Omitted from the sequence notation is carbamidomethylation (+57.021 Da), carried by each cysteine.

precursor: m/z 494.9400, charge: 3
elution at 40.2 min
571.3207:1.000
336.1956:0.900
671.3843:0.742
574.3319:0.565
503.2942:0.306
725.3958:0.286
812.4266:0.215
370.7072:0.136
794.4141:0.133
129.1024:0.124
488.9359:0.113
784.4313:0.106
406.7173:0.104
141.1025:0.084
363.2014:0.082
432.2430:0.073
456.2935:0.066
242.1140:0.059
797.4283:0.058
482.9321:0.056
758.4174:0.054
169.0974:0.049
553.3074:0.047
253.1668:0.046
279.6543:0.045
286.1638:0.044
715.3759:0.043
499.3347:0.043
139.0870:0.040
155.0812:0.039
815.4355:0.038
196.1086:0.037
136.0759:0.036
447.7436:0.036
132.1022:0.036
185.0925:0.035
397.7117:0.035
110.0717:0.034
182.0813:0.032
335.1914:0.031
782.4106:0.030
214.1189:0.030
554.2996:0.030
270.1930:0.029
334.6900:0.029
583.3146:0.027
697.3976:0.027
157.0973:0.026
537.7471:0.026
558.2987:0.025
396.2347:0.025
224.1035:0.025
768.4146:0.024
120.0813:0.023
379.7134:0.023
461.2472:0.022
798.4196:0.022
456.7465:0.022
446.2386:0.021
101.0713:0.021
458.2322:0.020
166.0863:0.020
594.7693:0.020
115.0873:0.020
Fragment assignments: b5 at 571.3207 | y7(2+) at 336.1956 | y7 at 671.3843 | y6 at 574.3319 | y5 at 503.2942 | b7 at 725.3958 | b8 at 812.4266 | y8-18(2+) at 370.7072 | b8-18 at 794.4141 | precursor-18(3+) at 488.9359 | a8 at 784.4313 | b8(2+) at 406.7173 | int(PA-28) at 141.1025 | b7(2+) at 363.2014 | b4 at 456.2935 | int(PGS) at 242.1140 | y9-18 at 797.4283 | y8 at 758.4174 | int(PA) at 169.0974 | b5-18 at 553.3074 | b2-17 at 253.1668 | b5(2+) at 286.1638 | int(PG) at 155.0812 | y9 at 815.4355 | y10-18(2+) at 447.7436 | y1 at 132.1022 | int(SP) at 185.0925 | b8-18(2+) at 397.7117 | b5-17 at 554.2996 | b2 at 270.1930 | b6(2+) at 334.6900 | a7 at 697.3976 | int(SP-28) at 157.0973 | int(PAAR) at 396.2347 | int(PGS-18) at 224.1035 | y8(2+) at 379.7134 | y10(2+) at 456.7465 | b9-18(2+) at 446.2386
Rank 1: IRSVDPGSPAARSGL [99%]
Modified residues: none
Chemical formula: C62H107N21O21
Monoisotopic mass: 1481.7950 Da
Error: +2.1 ppm
Share of listed intensity explained: 86%
Bond coverage: 9 of 14
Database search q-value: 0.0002
Protein: Na(+)/H(+) exchange regulatory cofactor NHE-RF2 (NHERF2, Q15599)
Residues: 176-190
Precursor neutral mass: 1481.798 Da
Residues the ladder does not order: I1-R2, S3-V4, A11-G14

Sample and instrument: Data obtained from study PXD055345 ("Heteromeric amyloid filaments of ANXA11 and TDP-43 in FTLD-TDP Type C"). This one is from Homo sapiens. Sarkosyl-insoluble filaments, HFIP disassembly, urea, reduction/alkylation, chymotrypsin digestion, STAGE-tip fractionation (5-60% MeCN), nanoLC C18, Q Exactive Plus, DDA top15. Conditions of this sample: material: prefrontal cortex, sarkosyl-insoluble filament extract; clinical group: FTLD-TDP type C; extract: sarkosyl-insoluble, chymotrypsin digest; fraction: 3. The digesting enzyme was chymotrypsin. Setup: Q Exactive Plus, HCD.